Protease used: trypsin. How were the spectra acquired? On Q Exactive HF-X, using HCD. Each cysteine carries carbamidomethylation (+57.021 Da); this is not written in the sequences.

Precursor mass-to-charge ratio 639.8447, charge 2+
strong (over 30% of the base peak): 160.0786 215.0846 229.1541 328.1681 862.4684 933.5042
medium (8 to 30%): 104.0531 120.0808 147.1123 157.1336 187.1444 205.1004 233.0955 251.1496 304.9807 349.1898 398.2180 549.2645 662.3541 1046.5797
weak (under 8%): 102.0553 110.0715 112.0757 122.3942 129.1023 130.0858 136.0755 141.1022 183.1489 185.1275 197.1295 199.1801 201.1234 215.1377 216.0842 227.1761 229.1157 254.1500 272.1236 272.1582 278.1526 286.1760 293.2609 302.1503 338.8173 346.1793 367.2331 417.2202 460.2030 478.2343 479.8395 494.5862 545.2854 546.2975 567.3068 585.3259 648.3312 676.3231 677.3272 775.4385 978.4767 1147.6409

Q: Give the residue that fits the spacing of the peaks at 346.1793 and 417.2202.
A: The separation is 71.0409, consistent with alanine (A) at residue mass 71.0371.

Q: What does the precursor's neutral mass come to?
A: The expression (m/z − 1.00728) × 2 evaluates to 1277.675 Da.

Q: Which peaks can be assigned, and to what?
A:
y1 +K	147.1123
y2 +M	278.1526
y3 +A	349.1898
y4 +E	478.2343
y5 +A	549.2645
y6 +L	662.3541
y7 +L	775.4385
y8 +S	862.4684
y9 +A	933.5042
y10 +L	1046.5797
y11 +T	1147.6409
b2 +MT	233.0955
b3 +L	346.1793
b4 +A	417.2202
y1-H2O	129.1023
y1-NH3	130.0858
b2-H2O	215.0846
b3-H2O	328.1681
a2	205.1004
internal LA-CO	157.1336
internal LA	185.1275
internal TL-CO	187.1444
internal TL-H2O	197.1295
internal LL-CO	199.1801
internal SL	201.1234
internal TL	215.1377
internal LL	227.1761
internal LAS-H2O	254.1500
internal AEA	272.1236
internal LAS	272.1582
internal TLA	286.1760
immonium E	102.0553
immonium M	104.0531

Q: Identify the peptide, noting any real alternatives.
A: MTLASLLAEAMK
Reliability: very high, 99%

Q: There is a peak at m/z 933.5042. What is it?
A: What appears at m/z 933.5042 is y9, namely the last 9 residues (ASLLAEAMK), charge 1+.

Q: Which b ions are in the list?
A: b2, b3 and b4.

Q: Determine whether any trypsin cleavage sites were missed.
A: It has none.